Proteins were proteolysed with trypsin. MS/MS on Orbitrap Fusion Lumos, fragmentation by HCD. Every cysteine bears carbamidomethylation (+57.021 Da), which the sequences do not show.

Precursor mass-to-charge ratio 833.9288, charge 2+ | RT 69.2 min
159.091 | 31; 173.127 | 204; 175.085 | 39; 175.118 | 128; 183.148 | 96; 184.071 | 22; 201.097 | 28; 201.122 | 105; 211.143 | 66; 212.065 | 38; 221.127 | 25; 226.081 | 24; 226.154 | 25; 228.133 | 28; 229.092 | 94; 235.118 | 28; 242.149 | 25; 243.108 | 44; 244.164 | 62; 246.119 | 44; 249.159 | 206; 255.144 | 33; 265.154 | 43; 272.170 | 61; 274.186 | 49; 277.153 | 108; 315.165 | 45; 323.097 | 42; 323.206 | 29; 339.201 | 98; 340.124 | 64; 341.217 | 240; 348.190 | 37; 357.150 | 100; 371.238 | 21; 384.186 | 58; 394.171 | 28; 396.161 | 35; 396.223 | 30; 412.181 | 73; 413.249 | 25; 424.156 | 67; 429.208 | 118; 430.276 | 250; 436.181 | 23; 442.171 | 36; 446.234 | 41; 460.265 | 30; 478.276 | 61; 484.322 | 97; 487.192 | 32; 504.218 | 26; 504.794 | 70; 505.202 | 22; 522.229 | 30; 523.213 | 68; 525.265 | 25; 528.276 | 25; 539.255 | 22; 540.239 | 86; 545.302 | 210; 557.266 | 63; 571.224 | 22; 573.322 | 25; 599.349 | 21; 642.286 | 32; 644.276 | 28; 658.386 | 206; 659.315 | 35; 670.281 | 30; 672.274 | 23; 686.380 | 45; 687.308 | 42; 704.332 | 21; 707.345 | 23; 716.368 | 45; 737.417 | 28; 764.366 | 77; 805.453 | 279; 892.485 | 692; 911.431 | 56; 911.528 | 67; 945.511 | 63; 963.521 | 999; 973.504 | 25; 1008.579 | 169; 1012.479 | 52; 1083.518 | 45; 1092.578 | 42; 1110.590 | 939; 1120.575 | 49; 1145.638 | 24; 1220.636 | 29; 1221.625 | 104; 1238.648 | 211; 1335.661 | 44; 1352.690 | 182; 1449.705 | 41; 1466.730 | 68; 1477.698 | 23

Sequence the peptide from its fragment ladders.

A precursor at m/z 833.9288 with charge 2+ means a neutral mass of 1665.843 Da.

y series, C-terminal residue first, counted from water plus a proton (19.018):
y1 175.118: +156.100 = R
y2 274.186: +99.068 = V
y? 430.276: +156.090 = a gap that may be R, or G + V (this step gives no order)
y? 545.302: +115.026 = D
y? 658.386: +113.084 = L/I
y? 805.453: +147.067 = F
y? 892.485: +87.032 = S
y? 963.521: +71.036 = A
y? 1110.590: +147.069 = F
y? 1238.648: +128.058 = Q
y? 1352.690: +114.042 = N
y? 1466.730: +114.040 = N
MH+ minus the last y ion: 200.12 = a gap that may be L/I + S, or T + V (this step gives no order)

b ladder, read from the N-terminal end, beginning with a proton (1.007):
b2 201.122: +200.115 = a gap that may be L/I + S, or T + V (this step gives no order)
b3 315.165: +114.043 = N
b4 429.208: +114.043 = N
b5 557.266: +128.058 = Q
b6 704.332: +147.066 = F

Putting the steps together: [200.115]NNQFASFLD[156.090]VR. This is not a full sequence. I and L are not distinguished.

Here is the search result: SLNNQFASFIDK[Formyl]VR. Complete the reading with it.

SL accounts for the 200.115 gap (calc. 200.116).
K[Formyl] accounts for the 156.090 gap (calc. 156.090).
Whole peptide: calculated 1665.847 Da, measured 1665.843.

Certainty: 90%
Ions assigned: {"y1": 175.118, "y2": 274.186, "y3": 430.276, "y4": 545.302, "y5": 658.386, "y6": 805.453, "y7": 892.485, "y8": 963.521, "y9": 1110.590, "y10": 1238.648, "y11": 1352.690, "y12": 1466.730, "b2": 201.122, "b3": 315.165, "b4": 429.208, "b5": 557.266, "b6": 704.332, "y3-NH3": 413.249, "y4-NH3": 528.276, "y8-H2O": 945.511, "y9-H2O": 1092.578, "y10-H2O": 1220.636, "y10-NH3": 1221.625, "y11-NH3": 1335.661, "y12-NH3": 1449.705, "b4-NH3": 412.181, "b5-H2O": 539.255, "b5-NH3": 540.239, "b6-NH3": 687.308, "a2": 173.127, "internal-NN-CO": 201.097, "internal-LN": 228.133, "internal-NN": 229.092, "internal-NQ": 243.108, "internal-SFI": 348.190, "internal-NNQ": 357.150, "internal-NNQF": 504.218}